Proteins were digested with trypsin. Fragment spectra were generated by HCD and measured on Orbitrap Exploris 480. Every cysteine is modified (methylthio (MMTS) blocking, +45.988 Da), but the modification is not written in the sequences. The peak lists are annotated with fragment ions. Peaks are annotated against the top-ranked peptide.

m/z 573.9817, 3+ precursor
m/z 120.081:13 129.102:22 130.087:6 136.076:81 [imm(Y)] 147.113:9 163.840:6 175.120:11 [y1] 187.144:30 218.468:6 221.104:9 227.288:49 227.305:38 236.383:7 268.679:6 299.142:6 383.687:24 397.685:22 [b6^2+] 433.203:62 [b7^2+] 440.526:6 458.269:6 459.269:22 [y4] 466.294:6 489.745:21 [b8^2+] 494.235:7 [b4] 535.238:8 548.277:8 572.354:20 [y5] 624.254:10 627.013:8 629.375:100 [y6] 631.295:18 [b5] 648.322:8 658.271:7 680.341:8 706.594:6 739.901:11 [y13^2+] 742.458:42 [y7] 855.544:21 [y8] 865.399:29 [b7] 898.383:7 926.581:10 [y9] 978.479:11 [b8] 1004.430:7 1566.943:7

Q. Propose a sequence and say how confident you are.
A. LQHDHYALLGLGNLR
Reliability: secure, 99%

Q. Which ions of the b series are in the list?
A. b4, b5, b6, b7 and b8.